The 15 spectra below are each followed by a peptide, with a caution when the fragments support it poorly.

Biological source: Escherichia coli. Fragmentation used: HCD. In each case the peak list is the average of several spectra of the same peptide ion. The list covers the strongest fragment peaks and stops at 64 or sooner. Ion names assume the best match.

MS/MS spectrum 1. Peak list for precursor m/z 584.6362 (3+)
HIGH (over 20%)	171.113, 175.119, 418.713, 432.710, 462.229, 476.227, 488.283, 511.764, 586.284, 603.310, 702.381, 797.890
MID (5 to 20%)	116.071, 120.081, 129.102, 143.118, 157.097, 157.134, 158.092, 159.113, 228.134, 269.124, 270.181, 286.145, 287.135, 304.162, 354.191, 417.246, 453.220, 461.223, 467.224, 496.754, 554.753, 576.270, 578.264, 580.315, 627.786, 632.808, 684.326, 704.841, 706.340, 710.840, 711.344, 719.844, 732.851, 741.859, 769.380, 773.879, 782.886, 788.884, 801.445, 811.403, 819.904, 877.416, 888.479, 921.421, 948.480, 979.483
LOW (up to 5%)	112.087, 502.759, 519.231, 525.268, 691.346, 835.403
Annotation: 112.087 -> imm R-NH3, 129.102 -> int. GV-CO, 143.118 -> a2, 157.097 -> int. GV, 158.092 -> y1-NH3, 171.113 -> b2, 175.119 -> y1, 228.134 -> int. GVA, 270.181 -> b3, 286.145 -> int. VDA, 287.135 -> y2-NH3, 304.162 -> y2, 417.246 -> y3, 488.283 -> y4, 519.231 -> y9-H2O++, 554.753 -> y10-H2O++, 586.284 -> y5-NH3, 603.310 -> y5, 702.381 -> y6, 706.340 -> y13++, 741.859 -> y14++, 782.886 -> y15-NH3++, 801.445 -> y7, 811.403 -> y16-NH3++, 819.904 -> y16++, 888.479 -> y8
Plausible peptides:
#1 LGVALATAESVVDAIER, carrying a potassium ion in place of a proton (+37.956 Da) at an undetermined site [0.99]
Protein's organism: Escherichia coli

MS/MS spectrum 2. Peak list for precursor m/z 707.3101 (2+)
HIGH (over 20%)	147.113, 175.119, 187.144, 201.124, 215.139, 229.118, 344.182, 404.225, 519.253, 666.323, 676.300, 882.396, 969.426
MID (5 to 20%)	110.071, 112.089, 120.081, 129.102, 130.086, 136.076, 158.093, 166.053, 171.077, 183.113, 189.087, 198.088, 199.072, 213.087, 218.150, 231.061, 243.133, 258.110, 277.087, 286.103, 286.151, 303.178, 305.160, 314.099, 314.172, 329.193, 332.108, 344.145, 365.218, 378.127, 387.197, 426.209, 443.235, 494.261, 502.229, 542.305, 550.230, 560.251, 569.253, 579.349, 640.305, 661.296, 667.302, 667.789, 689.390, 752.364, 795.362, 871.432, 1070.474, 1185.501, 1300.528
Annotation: 112.089 -> imm R-NH3, 120.081 -> imm F, 158.093 -> y1-NH3, 171.077 -> int. TS-H2O, 175.119 -> y1, 189.087 -> int. TS, 201.124 -> a2, 229.118 -> b2, 231.061 -> int. DD, 286.151 -> y2-NH3, 303.178 -> y2, 314.099 -> int. DDT-H2O, 332.108 -> int. DDT, 344.145 -> b3, 387.197 -> y3-NH3, 404.225 -> y3, 502.229 -> y4-NH3, 519.253 -> y4, 666.323 -> y5, 795.362 -> y6, 882.396 -> y7, 969.426 -> y8, 1070.474 -> y9, 1185.501 -> y10, 1300.528 -> y11
Plausible peptides:
#1 LDDTSSEFN[+0.9840]TQR [0.98]
Backbone bonds with an ion: 11 of 11 | Protein's organism: Escherichia coli

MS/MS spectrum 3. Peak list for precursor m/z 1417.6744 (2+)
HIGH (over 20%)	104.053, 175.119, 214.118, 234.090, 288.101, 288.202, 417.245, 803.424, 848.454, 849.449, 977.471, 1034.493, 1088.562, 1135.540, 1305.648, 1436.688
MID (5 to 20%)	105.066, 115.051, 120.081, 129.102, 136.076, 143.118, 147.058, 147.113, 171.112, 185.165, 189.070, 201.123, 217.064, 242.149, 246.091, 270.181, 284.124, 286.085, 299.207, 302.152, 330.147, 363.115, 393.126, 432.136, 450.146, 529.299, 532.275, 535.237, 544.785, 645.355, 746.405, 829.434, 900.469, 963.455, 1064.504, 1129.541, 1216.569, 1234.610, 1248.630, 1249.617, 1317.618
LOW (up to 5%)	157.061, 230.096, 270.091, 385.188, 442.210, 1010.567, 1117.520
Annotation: 104.053 -> imm M, 175.119 -> y1, 246.091 -> int. MGG, 288.202 -> y2, 417.245 -> y3, 532.275 -> y4, 645.355 -> y5, 746.405 -> y6, 803.424 -> y7, 963.455 -> y9, 1064.504 -> y10, 1234.610 -> y12
Plausible peptides:
#1 EIIHQQMGGLRSCM[+15.9949]GLTGCGTIDELR [0.45]
#2 EIIHQQM[+15.9949]GGLRSCMGLTGCGTIDELR [0.45]
The doubt is over which residue is modified.
Protein's organism: Escherichia coli

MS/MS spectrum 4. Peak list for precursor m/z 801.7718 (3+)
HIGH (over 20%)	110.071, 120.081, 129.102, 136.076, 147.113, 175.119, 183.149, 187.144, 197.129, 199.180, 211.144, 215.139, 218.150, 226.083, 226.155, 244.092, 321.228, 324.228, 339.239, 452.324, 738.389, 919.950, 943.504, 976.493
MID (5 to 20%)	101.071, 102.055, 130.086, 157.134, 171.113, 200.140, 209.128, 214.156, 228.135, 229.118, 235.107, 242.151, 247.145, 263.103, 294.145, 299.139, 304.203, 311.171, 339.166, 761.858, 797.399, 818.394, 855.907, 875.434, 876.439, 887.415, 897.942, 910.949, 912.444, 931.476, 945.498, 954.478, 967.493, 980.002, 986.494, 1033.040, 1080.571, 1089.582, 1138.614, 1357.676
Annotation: 101.071 -> imm Q, 129.102 -> y1-H2O, 130.086 -> y1-NH3, 147.113 -> y1, 200.140 -> y2-H2O, 209.128 -> b2-NH3, 218.150 -> y2, 226.155 -> b2, 321.228 -> b3-H2O, 324.228 -> int. PLI, 339.239 -> b3, 452.324 -> b4, 797.399 -> y16++, 876.439 -> y18++, 910.949 -> y19-H2O++, 919.950 -> y19++, 967.493 -> y20-H2O++, 976.493 -> y20++, 1033.040 -> y21++, 1080.571 -> y22-H2O++, 1089.582 -> y22++
Plausible peptides:
#1 KPLIISGTNAGSLEVIQAAANVAK with a potassium ion in place of a proton (+37.956 Da) (unlocalised) [0.90]
Protein's organism: Escherichia coli

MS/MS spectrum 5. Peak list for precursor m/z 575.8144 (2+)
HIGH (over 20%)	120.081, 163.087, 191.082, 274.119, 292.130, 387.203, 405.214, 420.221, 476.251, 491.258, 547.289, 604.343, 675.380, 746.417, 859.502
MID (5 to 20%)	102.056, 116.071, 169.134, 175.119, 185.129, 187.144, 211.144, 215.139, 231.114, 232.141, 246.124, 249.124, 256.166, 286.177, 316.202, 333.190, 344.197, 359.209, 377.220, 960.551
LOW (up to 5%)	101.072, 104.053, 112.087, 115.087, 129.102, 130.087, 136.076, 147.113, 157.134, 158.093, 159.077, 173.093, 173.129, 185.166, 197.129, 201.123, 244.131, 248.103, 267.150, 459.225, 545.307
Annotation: 112.087 -> imm R-NH3, 120.081 -> imm F, 157.134 -> int. LA-CO, 158.093 -> y1-NH3, 159.077 -> int. AS, 163.087 -> a1, 175.119 -> y1, 185.129 -> int. LA, 187.144 -> int. TL-CO, 191.082 -> b1, 197.129 -> int. TL-H2O, 215.139 -> int. TL, 232.141 -> y2, 256.166 -> int. LAA, 274.119 -> b2-H2O, 286.177 -> int. TLA, 292.130 -> b2, 333.190 -> y3, 377.220 -> a3, 387.203 -> b3-H2O, 405.214 -> b3, 420.221 -> y4, 476.251 -> b4, 491.258 -> y5, 547.289 -> b5, 604.343 -> y6, 675.380 -> y7, 746.417 -> y8, 859.502 -> y9, 960.551 -> y10
Plausible peptides:
#1 [+43.0058]-FTLAALASTGR [0.99]
Backbone bonds with an ion: 10 of 10 | Protein's organism: Escherichia coli

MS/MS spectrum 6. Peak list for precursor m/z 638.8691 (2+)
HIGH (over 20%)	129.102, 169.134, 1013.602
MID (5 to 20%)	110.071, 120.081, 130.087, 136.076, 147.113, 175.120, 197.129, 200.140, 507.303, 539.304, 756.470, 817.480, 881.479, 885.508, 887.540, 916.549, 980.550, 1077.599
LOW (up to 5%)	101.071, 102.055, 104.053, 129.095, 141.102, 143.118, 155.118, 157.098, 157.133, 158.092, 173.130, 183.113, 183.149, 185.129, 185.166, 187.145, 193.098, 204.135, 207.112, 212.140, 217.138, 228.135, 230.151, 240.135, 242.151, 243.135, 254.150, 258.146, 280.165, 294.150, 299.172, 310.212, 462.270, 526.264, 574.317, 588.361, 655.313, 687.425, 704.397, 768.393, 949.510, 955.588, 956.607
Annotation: 102.055 -> imm E, 104.053 -> imm M, 183.113 -> b2-NH3, 200.140 -> b2, 280.165 -> b3-NH3, 462.270 -> y4-CH4SO, 507.303 -> y9-CH4SO++, 526.264 -> y4, 539.304 -> y9++, 655.313 -> y5, 704.397 -> y6-CH4SO, 768.393 -> y6, 817.480 -> y7-CH4SO, 881.479 -> y7, 916.549 -> y8-CH4SO, 980.550 -> y8, 1013.602 -> y9-CH4SO, 1077.599 -> y9
Plausible peptides:
#1 AKPVLLEPIM[+15.9949]K and a sodium ion in place of a proton (+21.982 Da), position not fixed by the fragments [0.90]
Protein's organism: Escherichia coli

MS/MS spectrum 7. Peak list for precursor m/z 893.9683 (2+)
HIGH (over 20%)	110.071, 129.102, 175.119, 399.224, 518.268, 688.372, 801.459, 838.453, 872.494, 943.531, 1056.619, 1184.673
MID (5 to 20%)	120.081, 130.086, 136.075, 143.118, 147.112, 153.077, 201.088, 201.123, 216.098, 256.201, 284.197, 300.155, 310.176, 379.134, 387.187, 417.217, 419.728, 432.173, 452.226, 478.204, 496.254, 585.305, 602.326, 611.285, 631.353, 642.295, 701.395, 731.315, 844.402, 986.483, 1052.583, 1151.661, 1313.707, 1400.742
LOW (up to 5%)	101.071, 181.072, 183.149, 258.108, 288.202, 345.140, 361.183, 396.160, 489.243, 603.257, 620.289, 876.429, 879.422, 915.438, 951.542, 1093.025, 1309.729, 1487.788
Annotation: 101.071 -> imm Q, 175.119 -> y1, 201.123 -> int. IS, 216.098 -> int. TN, 258.108 -> int. D[+14.0157]Q, 284.197 -> int. IGI, 300.155 -> b3, 345.140 -> int. SD[+14.0157]Q, 387.187 -> b4, 417.217 -> y3, 432.173 -> int. SSD[+14.0157]Q, 518.268 -> y4, 603.257 -> b6, 631.353 -> y5, 688.372 -> y6, 731.315 -> b7, 801.459 -> y7, 844.402 -> b8, 872.494 -> y8, 915.438 -> b9, 943.531 -> y9, 986.483 -> b10, 1056.619 -> y10, 1184.673 -> y11, 1313.707 -> y12, 1400.742 -> y13, 1487.788 -> y14
Plausible peptides:
#1 ADISSD[+14.0157]QIAAIGITNQR [0.99]
Backbone bonds with an ion: 13 of 16 | Protein's organism: Escherichia coli

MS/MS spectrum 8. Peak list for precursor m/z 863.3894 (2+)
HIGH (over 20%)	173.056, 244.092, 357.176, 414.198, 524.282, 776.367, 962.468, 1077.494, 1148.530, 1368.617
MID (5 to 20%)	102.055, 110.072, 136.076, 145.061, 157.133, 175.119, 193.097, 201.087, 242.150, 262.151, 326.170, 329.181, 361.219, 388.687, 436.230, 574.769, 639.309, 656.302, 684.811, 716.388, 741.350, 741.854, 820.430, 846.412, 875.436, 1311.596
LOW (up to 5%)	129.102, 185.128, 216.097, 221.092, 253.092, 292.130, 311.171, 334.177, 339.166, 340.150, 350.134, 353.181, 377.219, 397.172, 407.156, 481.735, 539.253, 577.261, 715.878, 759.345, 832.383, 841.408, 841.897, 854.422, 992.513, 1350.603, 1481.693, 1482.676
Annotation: 110.072 -> imm H, 136.076 -> imm Y, 157.133 -> int. AI-CO, 175.119 -> y1, 185.128 -> int. AI, 193.097 -> int. GY-CO, 221.092 -> int. GY, 242.150 -> int. AIG, 253.092 -> int. HD, 262.151 -> y2, 292.130 -> int. GYA, 334.177 -> int. IGY, 340.150 -> b3-H2O, 350.134 -> int. YAD, 361.219 -> y3, 397.172 -> b4-H2O, 407.156 -> int. GYAD, 481.735 -> y8++, 524.282 -> y4, 539.253 -> y9++, 574.769 -> y10++, 639.309 -> y5, 656.302 -> y11++, 684.811 -> y12++, 741.350 -> y13++, 741.854 -> y13++ isotope, 759.345 -> y6-NH3, 776.367 -> y6, 875.436 -> y7, 962.468 -> y8, 1077.494 -> y9, 1148.530 -> y10, 1311.596 -> y11, 1350.603 -> y12-H2O, 1368.617 -> y12, 1481.693 -> y13, 1482.676 -> y13 isotope
Plausible peptides:
#1 E[+43.9898]AIGYADSVHDYVSR [0.99]
Backbone bonds with an ion: 13 of 14 | Protein's organism: Escherichia coli

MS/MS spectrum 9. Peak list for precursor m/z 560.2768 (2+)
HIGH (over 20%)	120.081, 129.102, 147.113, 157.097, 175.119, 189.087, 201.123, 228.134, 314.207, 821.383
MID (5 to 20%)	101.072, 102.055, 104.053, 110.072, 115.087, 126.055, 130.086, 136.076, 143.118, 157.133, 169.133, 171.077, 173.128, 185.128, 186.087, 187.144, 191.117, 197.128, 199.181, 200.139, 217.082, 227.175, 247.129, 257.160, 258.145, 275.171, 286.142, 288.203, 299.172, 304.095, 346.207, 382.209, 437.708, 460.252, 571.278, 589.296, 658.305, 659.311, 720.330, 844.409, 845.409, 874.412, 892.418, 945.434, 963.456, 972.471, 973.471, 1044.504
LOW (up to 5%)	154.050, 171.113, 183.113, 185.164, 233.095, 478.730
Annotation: 101.072 -> imm Q, 102.055 -> imm E, 104.053 -> imm M, 129.102 -> a1, 130.086 -> y1-NH3, 147.113 -> y1, 157.097 -> b1, 186.087 -> int. NA, 200.139 -> a2, 228.134 -> b2, 233.095 -> int. TM, 257.160 -> y2-H2O, 258.145 -> y2-NH3, 275.171 -> y2, 286.142 -> y5-H2O++, 299.172 -> b3, 346.207 -> y3, 382.209 -> b4-H2O, 437.708 -> y8-H2O++, 460.252 -> y4, 571.278 -> y5-H2O, 589.296 -> y5, 720.330 -> y6, 821.383 -> y7, 874.412 -> y8-H2O, 892.418 -> y8, 963.456 -> y9
Plausible peptides:
#1 [+43.0058]-IAATMENAQK [0.99]
Backbone bonds with an ion: 9 of 9 | Protein's organism: Escherichia coli

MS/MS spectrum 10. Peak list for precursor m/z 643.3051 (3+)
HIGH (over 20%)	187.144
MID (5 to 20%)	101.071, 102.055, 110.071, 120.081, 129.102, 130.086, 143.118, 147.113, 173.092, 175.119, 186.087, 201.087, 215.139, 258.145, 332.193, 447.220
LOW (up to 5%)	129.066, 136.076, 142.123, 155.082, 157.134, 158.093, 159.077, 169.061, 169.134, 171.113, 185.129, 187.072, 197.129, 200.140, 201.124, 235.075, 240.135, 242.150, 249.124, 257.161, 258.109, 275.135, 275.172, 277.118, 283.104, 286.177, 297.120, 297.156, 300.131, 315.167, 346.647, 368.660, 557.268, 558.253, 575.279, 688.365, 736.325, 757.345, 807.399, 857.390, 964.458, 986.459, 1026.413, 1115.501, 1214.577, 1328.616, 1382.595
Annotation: 101.071 -> imm Q, 102.055 -> imm E, 120.081 -> imm F, 129.102 -> y1-H2O, 130.086 -> y1-NH3, 147.113 -> y1, 157.134 -> int. LA-CO, 158.093 -> int. GQ-CO, 159.077 -> int. EG-CO, 169.061 -> int. EG-H2O, 173.092 -> int. AE-CO, 185.129 -> int. LA, 186.087 -> int. GQ, 187.072 -> int. EG, 187.144 -> a2, 197.129 -> b2-H2O, 201.087 -> int. AE, 215.139 -> b2, 242.150 -> int. IQ, 249.124 -> int. EF-CO, 257.161 -> y2-H2O, 258.109 -> int. AEG, 258.145 -> y2-NH3, 275.172 -> y2, 277.118 -> int. EF, 286.177 -> b3, 300.131 -> int. GQN, 315.167 -> y3-NH3, 332.193 -> y3, 447.220 -> y4, 557.268 -> y5-H2O, 558.253 -> y9++, 575.279 -> y5, 688.365 -> y6, 757.345 -> y13++, 857.390 -> y15++, 964.458 -> prec++, 986.459 -> y8, 1115.501 -> y9, 1214.577 -> y10, 1328.616 -> y11
Plausible peptides:
#1 TLAEGQNVEFEIQDGQK + a sodium ion in place of a proton (+21.982 Da) (site open) [0.99]
Protein's organism: Escherichia coli

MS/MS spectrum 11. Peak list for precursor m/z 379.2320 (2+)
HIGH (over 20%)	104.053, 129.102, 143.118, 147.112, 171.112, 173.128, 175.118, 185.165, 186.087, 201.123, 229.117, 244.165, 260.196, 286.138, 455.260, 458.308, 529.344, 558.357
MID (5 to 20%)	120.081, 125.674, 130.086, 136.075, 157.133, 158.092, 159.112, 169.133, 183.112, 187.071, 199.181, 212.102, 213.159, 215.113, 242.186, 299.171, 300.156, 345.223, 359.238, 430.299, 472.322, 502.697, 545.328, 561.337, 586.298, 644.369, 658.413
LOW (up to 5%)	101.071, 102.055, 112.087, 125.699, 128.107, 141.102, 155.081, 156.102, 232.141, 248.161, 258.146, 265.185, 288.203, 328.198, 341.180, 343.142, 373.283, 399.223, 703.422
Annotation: 112.087 -> imm R-NH3, 158.092 -> y1-NH3, 175.118 -> y1, 201.123 -> a2, 229.117 -> b2, 258.146 -> a3, 286.138 -> b3, 288.203 -> y2, 359.238 -> y3, 399.223 -> b4, 472.322 -> y4, 529.344 -> y5, 644.369 -> y6
Plausible peptides:
#1 LDGIAIR [0.99]
Backbone bonds with an ion: 6 of 6

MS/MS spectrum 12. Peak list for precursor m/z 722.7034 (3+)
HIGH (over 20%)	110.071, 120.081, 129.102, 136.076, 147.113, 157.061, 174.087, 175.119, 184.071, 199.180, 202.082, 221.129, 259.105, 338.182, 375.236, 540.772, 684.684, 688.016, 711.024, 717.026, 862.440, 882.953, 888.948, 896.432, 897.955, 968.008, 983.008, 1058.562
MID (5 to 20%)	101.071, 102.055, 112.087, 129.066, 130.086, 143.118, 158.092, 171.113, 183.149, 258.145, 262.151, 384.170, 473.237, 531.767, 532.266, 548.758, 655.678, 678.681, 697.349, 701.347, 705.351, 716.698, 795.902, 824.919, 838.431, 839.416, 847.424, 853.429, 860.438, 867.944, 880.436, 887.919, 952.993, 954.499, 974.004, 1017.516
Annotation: 101.071 -> imm Q, 112.087 -> imm R-NH3, 120.081 -> imm F, 143.118 -> int. GL-CO, 158.092 -> y1-NH3, 171.113 -> int. GL, 174.087 -> a2, 175.119 -> y1, 184.071 -> b2-H2O, 202.082 -> b2, 258.145 -> int. SGL, 259.105 -> b3, 262.151 -> y2, 375.236 -> y3, 548.758 -> y9++, 655.678 -> y18+++, 684.684 -> y19+++, 705.351 -> y12++, 716.698 -> prec-H2O+++, 717.026 -> prec-NH3+++, 853.429 -> b9-NH3, 862.440 -> y15++, 888.948 -> y16-H2O++, 897.955 -> y16++, 954.499 -> y17++, 974.004 -> y18-H2O++, 983.008 -> y18++, 1017.516 -> y19-H2O++
Plausible peptides:
#1 NSGLASQVISLPPFQVDLSR with a potassium ion in place of a proton (+37.956 Da); the site is not settled [0.90]
Protein's organism: Escherichia coli

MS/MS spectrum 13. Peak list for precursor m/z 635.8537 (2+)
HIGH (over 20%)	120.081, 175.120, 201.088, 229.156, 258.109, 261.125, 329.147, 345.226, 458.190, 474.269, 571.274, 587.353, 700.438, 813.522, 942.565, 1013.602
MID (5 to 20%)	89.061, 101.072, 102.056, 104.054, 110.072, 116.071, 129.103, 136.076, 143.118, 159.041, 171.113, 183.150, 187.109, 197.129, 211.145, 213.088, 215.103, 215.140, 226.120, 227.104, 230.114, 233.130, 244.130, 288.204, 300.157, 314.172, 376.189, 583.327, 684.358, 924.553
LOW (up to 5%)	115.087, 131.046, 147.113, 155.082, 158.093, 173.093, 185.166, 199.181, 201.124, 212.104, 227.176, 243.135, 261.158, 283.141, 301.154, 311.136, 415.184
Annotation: 102.056 -> imm E, 131.046 -> a1, 143.118 -> int. VA-CO, 158.093 -> y1-NH3, 159.041 -> b1, 171.113 -> int. VA, 173.093 -> int. AE-CO, 175.120 -> y1, 199.181 -> int. IL-CO, 201.088 -> int. AE, 215.140 -> int. EI-CO, 227.176 -> int. IL, 230.114 -> a2, 243.135 -> int. EI, 258.109 -> b2, 288.204 -> y2, 300.157 -> int. VAE, 301.154 -> a3, 311.136 -> b3-H2O, 314.172 -> int. AEI, 329.147 -> b3, 345.226 -> y3, 458.190 -> b4, 474.269 -> y4, 571.274 -> b5, 587.353 -> y5, 684.358 -> b6, 700.438 -> y6, 813.522 -> y7, 924.553 -> y8-H2O, 942.565 -> y8, 1013.602 -> y9
Plausible peptides:
#1 [+43.0058]-DVAEILLEGLR [0.99]
Backbone bonds with an ion: 10 of 10 | Protein's organism: Escherichia coli

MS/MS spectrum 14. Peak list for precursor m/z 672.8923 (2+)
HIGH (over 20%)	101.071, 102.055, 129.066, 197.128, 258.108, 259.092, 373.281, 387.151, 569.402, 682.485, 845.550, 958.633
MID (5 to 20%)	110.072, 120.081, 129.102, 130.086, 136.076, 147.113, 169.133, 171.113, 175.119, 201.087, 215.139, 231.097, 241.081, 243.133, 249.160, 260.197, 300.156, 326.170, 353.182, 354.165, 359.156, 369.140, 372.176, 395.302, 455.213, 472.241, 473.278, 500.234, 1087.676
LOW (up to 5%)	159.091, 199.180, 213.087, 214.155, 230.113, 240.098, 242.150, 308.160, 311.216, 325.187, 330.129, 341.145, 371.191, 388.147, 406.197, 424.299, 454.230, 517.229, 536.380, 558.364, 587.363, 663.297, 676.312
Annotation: 101.071 -> a2, 102.055 -> imm E, 129.066 -> b2, 129.102 -> y1-H2O, 130.086 -> y1-NH3, 136.076 -> imm Y, 147.113 -> y1, 169.133 -> int. PV-CO, 197.128 -> int. PV, 201.087 -> int. AE, 215.139 -> int. Q[+0.9840]I-CO, 230.113 -> a3, 231.097 -> int. EQ[+0.9840]-CO, 240.098 -> b3-H2O, 241.081 -> int. EQ[+0.9840]-H2O, 243.133 -> int. Q[+0.9840]I, 258.108 -> b3, 259.092 -> int. EQ[+0.9840], 260.197 -> y2, 330.129 -> int. AEQ[+0.9840], 354.165 -> int. EQ[+0.9840]I-H2O, 359.156 -> a4, 369.140 -> b4-H2O, 372.176 -> int. EQ[+0.9840]I, 373.281 -> y3, 387.151 -> b4, 388.147 -> b4 isotope, 406.197 -> int. Q[+0.9840]IY, 472.241 -> a5, 473.278 -> int. YIPV, 500.234 -> b5, 569.402 -> y5, 663.297 -> b6, 682.485 -> y6, 845.550 -> y7, 958.633 -> y8, 1087.676 -> y9
Plausible peptides:
#1 GAEQ[+0.9840]IYIPVLIK [0.99]
Backbone bonds with an ion: 9 of 11 | Protein's organism: Escherichia coli

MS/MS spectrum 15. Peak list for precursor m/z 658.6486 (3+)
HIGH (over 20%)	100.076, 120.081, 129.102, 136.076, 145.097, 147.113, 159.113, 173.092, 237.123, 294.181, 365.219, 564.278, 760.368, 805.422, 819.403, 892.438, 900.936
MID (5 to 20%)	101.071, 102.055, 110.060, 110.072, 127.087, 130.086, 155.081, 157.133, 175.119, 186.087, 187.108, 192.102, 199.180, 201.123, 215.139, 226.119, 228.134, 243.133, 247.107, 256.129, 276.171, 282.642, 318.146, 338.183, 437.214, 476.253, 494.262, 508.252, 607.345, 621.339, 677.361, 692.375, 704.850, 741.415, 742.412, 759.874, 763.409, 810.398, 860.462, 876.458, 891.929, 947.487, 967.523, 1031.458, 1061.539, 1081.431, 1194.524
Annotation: 101.071 -> imm Q, 102.055 -> imm E, 110.072 -> imm H, 120.081 -> imm F, 129.102 -> y1-H2O, 130.086 -> y1-NH3, 136.076 -> imm Y, 145.097 -> a2, 147.113 -> y1, 155.081 -> b2-H2O, 173.092 -> b2, 215.139 -> int. IE-CO, 243.133 -> int. IE, 276.171 -> y2-H2O, 294.181 -> y2, 318.146 -> b3-H2O, 365.219 -> y3, 476.253 -> y4-H2O, 494.262 -> y4, 607.345 -> y5, 760.368 -> y12-H2O++
Plausible peptides:
#1 ATYTQTH[+42.0106]M[+15.9949]DFIIEAFK [0.90]
Backbone bonds with an ion: 6 of 15 | Protein's organism: Escherichia coli